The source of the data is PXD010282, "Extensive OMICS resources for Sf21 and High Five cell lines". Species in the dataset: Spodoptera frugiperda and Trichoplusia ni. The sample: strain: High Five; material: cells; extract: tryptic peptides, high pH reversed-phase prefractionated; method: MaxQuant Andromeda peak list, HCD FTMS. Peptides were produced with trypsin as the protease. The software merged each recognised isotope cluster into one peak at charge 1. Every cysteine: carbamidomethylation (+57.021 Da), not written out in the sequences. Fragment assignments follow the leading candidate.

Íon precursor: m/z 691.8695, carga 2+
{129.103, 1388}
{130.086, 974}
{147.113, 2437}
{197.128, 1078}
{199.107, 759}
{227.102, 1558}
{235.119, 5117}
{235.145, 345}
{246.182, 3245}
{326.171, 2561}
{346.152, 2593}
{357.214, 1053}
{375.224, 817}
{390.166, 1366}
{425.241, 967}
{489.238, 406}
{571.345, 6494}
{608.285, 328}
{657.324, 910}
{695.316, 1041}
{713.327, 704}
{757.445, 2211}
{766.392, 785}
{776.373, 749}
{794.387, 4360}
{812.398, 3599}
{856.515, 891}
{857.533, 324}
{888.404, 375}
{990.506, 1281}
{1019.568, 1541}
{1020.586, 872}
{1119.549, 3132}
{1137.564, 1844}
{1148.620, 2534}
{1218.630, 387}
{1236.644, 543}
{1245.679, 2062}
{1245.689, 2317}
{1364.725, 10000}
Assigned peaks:
y5 571.345
b2 235.119
b7-H2O 794.387
b7 812.398
y2 246.182
b10-H2O 1119.549
b3-H2O 346.152
int. PVE 326.171
y10 1148.620
y1 147.113
y7 757.445
y11 1245.679
b10 1137.564
int. PE 227.102
y9 1019.568
y1-H2O 129.103
int. PEY 390.166
b9-H2O 990.506
int. VP 197.128
y3-H2O 357.214
b6-H2O 695.316
y1-NH3 130.086
int. VPVE 425.241
y8 856.515
y3 375.224
int. PE-CO 199.107
b6 713.327
b11 1236.644
int. PEYV 489.238
b11-H2O 1218.630
b5-H2O 608.285
Sequences that fit: {"HPEYVSVPVEVK": 0.99}
Theoretical neutral mass: 1381.7242 Da
Matched intensity: 78%
Bonds covered: 10 of 11
Protein match: STAM-binding protein-like A (LOC113500727, A0A7E5W9U2)
Species: Trichoplusia ni